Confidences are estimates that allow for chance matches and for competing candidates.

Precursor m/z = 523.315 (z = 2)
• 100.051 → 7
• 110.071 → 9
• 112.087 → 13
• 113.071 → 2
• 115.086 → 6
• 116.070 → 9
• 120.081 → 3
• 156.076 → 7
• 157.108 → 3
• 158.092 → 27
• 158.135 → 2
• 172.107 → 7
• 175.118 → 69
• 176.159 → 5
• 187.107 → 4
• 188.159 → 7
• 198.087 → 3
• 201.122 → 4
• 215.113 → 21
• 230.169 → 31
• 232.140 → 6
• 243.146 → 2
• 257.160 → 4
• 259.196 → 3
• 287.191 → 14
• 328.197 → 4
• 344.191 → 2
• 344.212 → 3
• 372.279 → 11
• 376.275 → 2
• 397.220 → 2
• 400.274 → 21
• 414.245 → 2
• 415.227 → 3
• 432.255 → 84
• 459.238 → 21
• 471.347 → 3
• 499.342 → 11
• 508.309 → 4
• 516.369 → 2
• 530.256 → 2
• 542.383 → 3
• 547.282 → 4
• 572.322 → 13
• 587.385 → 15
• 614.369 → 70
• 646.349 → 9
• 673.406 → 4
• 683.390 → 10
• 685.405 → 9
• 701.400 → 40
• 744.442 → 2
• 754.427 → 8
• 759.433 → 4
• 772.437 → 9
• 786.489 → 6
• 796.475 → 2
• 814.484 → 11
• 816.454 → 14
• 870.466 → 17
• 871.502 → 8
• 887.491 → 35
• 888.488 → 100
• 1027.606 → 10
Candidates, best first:
#1 (+229.16)-GIVDSLGR (confidence 0.99)
Elemental formula: C42[13C]4H81N12[15N]O14; Calculated monoisotopic mass: 1044.6130 Da; Explained intensity: 59%; Bond coverage: 7 of 7; Source protein: VWFA domain-containing protein (NEMVEDRAFT_v1g207953, A7S7E3); Location: 8180-8187; Neutral mass: 1044.615 Da
Identified fragments: 112.087 is immonium R-NH3 | 157.108 is y1-H2O+ | 158.092 is y1-NH3+ | 175.118 is y1+ | 201.122 is internal SL | 215.113 is y2-NH3+ | 230.169 is tag ion | 232.140 is y2+ | 259.196 is a1+ | 287.191 is b1+ | 328.197 is y3-NH3+ | 372.279 is a2+ | 400.274 is b2+ | 414.245 is y4-H2O+ | 415.227 is y4-NH3+ | 432.255 is y4+ | 471.347 is a3+ | 499.342 is b3+ | 530.256 is y5-NH3+ | 547.282 is y5+ | 614.369 is b4+ | 646.349 is y6+ | 673.406 is a5+ | 683.390 is b5-H2O+ | 701.400 is b5+ | 759.433 is y7+ | 786.489 is a6+ | 796.475 is b6-H2O+ | 814.484 is b6+ | 871.502 is b7+

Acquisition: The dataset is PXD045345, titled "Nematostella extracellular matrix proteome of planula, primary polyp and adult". Organism of origin: Nematostella vectensis. Conditions of this sample: material: decellularized mesoglea (extracellular matrix). Protease used: trypsin. Instrument = Q Exactive.